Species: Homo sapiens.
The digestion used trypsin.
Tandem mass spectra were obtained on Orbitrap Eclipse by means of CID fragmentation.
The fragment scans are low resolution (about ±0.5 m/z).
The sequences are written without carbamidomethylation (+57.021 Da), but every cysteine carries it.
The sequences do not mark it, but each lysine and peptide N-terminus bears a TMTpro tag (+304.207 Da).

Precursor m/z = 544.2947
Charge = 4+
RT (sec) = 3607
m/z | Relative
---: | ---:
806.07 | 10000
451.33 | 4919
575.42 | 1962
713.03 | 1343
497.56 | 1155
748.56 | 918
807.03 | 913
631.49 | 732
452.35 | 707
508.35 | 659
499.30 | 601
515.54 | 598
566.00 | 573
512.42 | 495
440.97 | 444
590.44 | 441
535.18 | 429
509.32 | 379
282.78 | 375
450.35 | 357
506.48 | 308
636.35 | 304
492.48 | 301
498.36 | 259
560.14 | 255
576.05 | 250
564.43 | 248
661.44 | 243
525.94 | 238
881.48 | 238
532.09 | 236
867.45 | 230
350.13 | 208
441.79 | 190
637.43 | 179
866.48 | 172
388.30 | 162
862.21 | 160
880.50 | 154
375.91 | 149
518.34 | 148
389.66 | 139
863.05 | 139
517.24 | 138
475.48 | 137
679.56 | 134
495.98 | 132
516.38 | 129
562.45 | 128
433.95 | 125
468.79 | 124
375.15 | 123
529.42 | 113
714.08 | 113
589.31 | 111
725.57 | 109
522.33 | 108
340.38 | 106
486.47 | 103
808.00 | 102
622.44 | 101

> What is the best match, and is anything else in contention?
FNECGHVLYADIK
Confidence: 98%

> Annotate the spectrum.
451.33 is y1, 564.43 is y2, 631.49 is b8(2+), 661.44 is y3-H2O, 713.03 is b9(2+), 748.56 is b10(2+), 806.07 is b11(2+)

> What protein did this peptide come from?
Heterogeneous nuclear ribonucleoprotein M (HNRNPM, P52272), residues 673 to 685.

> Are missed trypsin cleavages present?
There are none.

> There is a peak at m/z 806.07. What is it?
The peak at m/z 806.07 is the ion b11(2+), which here means the first 11 residues (FNECGHVLYAD), charge 2+.

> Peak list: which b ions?
b8, b9, b10 and b11.